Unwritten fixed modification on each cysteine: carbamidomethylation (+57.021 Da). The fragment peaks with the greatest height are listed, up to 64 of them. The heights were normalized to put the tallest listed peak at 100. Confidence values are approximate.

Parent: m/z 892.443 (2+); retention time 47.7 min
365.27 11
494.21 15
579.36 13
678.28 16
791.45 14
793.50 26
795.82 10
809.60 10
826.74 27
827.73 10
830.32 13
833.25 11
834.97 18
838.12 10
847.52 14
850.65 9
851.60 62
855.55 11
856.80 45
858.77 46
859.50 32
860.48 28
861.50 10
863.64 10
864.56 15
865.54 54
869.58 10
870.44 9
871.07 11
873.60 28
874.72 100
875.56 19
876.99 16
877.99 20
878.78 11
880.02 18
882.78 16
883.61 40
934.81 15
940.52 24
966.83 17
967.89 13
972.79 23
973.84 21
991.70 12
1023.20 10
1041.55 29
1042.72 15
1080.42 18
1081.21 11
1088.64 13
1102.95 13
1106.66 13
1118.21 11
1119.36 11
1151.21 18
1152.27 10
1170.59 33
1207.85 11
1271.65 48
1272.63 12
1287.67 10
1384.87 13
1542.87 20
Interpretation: QIGTLTETFDAIEM[+15.9949]AK 99%
Modified residues: oxidation on M14 | Elemental formula: C77H126N18O28S | Theoretical neutral mass: 1782.8710 Da | Matched intensity: 27% | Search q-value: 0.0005 | Organism: Bacillus subtilis | Termini: one end was not made by the enzyme | Residues the ladder does not order: Q1-I2, G3-T4, A11-I12, M14-K16
Assignments: 365.27 [y3], 494.21 [y4], 678.28 [y6], 793.50 [y7], 940.52 [y8], 1041.55 [y9], 1170.59 [y10], 1271.65 [y11], 1384.87 [y12], 1542.87 [y14], 991.70 [b9], 1106.66 [b10], 1088.64 [b10-18], 883.61 [parent-18^2], 1042.72 [y9 iso1], 1272.63 [y11 iso1]

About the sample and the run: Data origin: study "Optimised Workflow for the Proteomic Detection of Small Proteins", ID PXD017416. The sample was taken from Bacillus subtilis subsp. subtilis str. 168. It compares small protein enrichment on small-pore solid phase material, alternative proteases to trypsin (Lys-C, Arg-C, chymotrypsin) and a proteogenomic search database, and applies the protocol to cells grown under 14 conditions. Sample details: strain: 168 trp+; material: cells (intracellular proteins); extract: Lys-C digest; method: LTQ Orbitrap Elite, CID. The sample was digested using trypsin. These are CID spectra. Low-resolution MS/MS; allow 0.5 m/z on fragment masses.